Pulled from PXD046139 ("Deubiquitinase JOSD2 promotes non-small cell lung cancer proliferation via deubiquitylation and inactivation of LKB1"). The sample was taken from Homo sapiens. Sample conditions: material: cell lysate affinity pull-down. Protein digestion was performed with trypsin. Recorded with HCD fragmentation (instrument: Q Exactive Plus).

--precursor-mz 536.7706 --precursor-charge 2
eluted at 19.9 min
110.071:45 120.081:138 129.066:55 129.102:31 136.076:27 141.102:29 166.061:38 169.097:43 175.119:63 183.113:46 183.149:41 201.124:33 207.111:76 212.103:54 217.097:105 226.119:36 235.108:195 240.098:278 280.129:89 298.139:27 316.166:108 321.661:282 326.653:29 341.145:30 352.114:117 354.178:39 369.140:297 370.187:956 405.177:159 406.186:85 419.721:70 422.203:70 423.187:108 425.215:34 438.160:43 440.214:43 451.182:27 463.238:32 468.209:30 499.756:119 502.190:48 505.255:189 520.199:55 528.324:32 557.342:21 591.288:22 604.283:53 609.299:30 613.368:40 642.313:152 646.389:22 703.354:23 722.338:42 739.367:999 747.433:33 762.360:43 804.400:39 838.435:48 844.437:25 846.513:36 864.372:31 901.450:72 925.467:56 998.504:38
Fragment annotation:
- y1+ +R, 175.12
- y3+ +C[+57.0215]A, 406.19
- y4+ +V, 505.26
- y5+ +H, 642.31
- y5++, 321.66
- y6+ +P, 739.37
- y6++, 370.19
- y7+ +V, 838.44
- y7++, 419.72
- y8+ +S, 925.47
- y8++, 463.24
- b2+ +FS, 235.11
- y6-NH3+, 722.34
- b2-H2O+, 217.10
- b3-H2O+, 316.17
- a2+, 207.11
- imm. H, 110.07
- imm. F, 120.08
Call: FSVPHVC[+57.0215]AR [high, 99%]
Calculated monoisotopic mass: 1071.5284 Da; Precursor error: -1.6 ppm; Matched intensity: 58%; Source protein: Protein transport protein Sec16A (SEC16A, O15027); Protein positions: 1445-1453; Taxon: Homo sapiens; Residues whose order the peaks leave open: C7-A8